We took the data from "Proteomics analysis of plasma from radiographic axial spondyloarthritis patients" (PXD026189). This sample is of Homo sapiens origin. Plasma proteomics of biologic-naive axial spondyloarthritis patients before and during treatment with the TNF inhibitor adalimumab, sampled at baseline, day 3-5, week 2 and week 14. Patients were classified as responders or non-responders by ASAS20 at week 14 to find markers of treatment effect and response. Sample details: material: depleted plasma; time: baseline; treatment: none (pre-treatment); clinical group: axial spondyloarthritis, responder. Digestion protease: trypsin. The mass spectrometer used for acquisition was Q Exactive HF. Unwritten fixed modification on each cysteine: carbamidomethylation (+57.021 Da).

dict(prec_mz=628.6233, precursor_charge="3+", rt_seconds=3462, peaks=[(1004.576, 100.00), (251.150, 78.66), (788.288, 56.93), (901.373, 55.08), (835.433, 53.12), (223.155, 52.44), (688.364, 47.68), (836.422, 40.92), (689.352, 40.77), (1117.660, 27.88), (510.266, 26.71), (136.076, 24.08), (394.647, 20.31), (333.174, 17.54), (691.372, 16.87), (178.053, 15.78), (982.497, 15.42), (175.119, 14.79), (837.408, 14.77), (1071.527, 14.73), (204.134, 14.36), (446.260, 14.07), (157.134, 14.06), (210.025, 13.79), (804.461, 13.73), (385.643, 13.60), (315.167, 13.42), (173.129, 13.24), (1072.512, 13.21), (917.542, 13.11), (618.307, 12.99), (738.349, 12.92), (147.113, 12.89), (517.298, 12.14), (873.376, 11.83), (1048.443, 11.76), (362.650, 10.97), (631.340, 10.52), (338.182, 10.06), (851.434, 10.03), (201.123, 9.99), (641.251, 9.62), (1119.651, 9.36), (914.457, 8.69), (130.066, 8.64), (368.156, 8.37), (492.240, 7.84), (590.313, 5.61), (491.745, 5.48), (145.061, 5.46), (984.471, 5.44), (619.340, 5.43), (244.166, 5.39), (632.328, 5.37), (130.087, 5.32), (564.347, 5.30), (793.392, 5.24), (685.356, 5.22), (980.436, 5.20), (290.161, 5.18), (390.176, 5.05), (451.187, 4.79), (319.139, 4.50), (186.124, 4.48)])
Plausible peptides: {"TEHGSEM[+15.9949]LFFGNAIEGK selected as M+1": 0.90}
Matched intensity: 37%
Cleavages seen: 12 of 16
Species: Homo sapiens
Measured neutral mass: 1882.848 Da (M+1 peak)
Fragment annotation:
y1-NH3	130.09
y1	147.11
y2-H2O	186.12
y2	204.13
y3-H2O	315.17
FGN internal	319.14
y3	333.17
b3	368.16
b7-H2O++	385.64
FGNA internal	390.18
b7++	394.65
y4	446.26
b8++	451.19
y5	517.30
y6	631.34
b6	641.25
y7	688.36
b7	788.29
y8	835.43
a8	873.38
b8	901.37
y9	982.50
b9	1048.44